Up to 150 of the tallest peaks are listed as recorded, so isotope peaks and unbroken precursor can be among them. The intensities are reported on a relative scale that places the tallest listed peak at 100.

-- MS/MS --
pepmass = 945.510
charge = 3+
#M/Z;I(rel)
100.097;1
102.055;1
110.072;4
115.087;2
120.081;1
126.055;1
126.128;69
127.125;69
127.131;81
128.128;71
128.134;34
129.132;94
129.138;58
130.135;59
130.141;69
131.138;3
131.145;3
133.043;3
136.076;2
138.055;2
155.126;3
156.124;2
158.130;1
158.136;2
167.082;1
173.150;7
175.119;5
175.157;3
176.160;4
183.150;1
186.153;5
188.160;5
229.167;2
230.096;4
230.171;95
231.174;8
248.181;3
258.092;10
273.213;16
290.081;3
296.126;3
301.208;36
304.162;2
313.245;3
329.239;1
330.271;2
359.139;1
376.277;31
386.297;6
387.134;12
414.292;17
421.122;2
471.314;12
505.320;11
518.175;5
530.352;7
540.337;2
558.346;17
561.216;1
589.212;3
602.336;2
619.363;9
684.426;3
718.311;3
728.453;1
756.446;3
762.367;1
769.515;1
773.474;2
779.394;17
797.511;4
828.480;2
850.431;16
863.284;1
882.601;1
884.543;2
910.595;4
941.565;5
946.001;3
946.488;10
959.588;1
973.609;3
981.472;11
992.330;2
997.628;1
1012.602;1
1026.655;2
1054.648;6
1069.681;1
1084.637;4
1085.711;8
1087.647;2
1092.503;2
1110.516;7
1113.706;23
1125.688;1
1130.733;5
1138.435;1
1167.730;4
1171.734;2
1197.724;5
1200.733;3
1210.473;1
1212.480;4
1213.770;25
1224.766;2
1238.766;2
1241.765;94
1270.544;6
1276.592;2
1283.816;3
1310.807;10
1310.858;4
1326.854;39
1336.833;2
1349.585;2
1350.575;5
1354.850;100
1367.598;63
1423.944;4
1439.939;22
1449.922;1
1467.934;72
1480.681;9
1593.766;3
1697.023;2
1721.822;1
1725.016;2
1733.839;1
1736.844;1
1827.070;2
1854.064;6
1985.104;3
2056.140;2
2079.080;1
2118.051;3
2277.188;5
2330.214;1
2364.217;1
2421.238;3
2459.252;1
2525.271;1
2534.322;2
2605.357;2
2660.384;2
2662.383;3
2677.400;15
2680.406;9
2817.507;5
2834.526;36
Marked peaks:
m/z 376.277: y1
m/z 505.320: y2
m/z 619.363: y3
m/z 779.394: y4
m/z 850.431: y5
m/z 981.472: y6
m/z 1110.516: y7
m/z 1270.544: y8
m/z 1367.598: y9
m/z 1480.681: y10
m/z 1593.766: y11
m/z 1721.822: y12
m/z 2079.080: y13
m/z 2277.188: y15
m/z 2364.217: y16
m/z 2421.238: y17
m/z 2534.322: y18
m/z 301.208: b1
m/z 414.292: b2
m/z 471.314: b3
m/z 558.346: b4
m/z 756.446: b6
m/z 1113.706: b7
m/z 1241.765: b8
m/z 1354.850: b9
m/z 1467.934: b10
m/z 1725.016: b12
m/z 1854.064: b13
m/z 1985.104: b14
m/z 2056.140: b15
m/z 2330.214: b17
m/z 2459.252: b18
m/z 602.336: y3-NH3
m/z 762.367: y4-NH3
m/z 1092.503: y7-H2O
m/z 1349.585: y9-H2O
m/z 1350.575: y9-NH3
m/z 540.337: b4-H2O
m/z 1336.833: b9-H2O
m/z 1449.922: b10-H2O
m/z 273.213: a1
m/z 386.297: a2
m/z 530.352: a4
m/z 728.453: a6
m/z 1085.711: a7
m/z 1213.770: a8
m/z 1326.854: a9
m/z 1439.939: a10
m/z 1697.023: a12
m/z 2834.526: precursor
m/z 230.096: internal PC[Carbamidomethyl]-CO
m/z 258.092: internal PC[Carbamidomethyl]
m/z 290.081: internal C[Carbamidomethyl]E
m/z 387.134: internal PC[Carbamidomethyl]E
m/z 421.122: internal C[Carbamidomethyl]EM
m/z 518.175: internal PC[Carbamidomethyl]EM
m/z 589.212: internal PC[Carbamidomethyl]EMA
m/z 684.426: internal PTK[TMT6plex]Q
m/z 797.511: internal PTK[TMT6plex]QL
m/z 910.595: internal PTK[TMT6plex]QLL
m/z 102.055: imm. E
m/z 133.043: imm. C(cam)
m/z 230.171: whole tag
m/z 126.128: tag reporter
m/z 127.125: tag reporter
m/z 127.131: tag reporter
m/z 128.128: tag reporter
m/z 128.134: tag reporter
m/z 129.132: tag reporter
m/z 129.138: tag reporter
m/z 130.135: tag reporter
m/z 130.141: tag reporter
m/z 131.138: tag reporter
m/z 131.145: tag reporter
m/z 231.174: whole tag M+1
Best hit: [TMT6plex]-ALGSPTK[TMT6plex]QLLPC[Carbamidomethyl]EMAC[Carbamidomethyl]NEK[TMT6plex]
Reliability: high, 99%
Formula: C113[13C]12H211N28[15N]3O36S3; Theoretical neutral mass: 2833.5109 Da; Explained intensity: 87%; Protein: N-acetylneuraminate-9-phosphate synthase (NANS, Q9NR45); Residues: 272-290; Taxon: Homo sapiens; Measured neutral mass: 2833.508 Da

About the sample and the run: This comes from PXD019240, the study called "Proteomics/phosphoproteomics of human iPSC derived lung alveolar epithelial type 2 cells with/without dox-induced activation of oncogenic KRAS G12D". Origin (species): Homo sapiens. Sample details: strain: iPSC line with NKX2-1 GFP and SFTPC tdTomato reporters; material: iPSC-derived alveolar epithelial type 2 cells; genotype: doxycycline-inducible KRAS G12D in AAVS1; extract: whole proteome; tmt mix: doxycycline vs vehicle. Digestion enzyme: trypsin. MS instrument: Q Exactive HF-X. Fragment m/z values are singly charged equivalents where a charge could be assigned, and as recorded otherwise.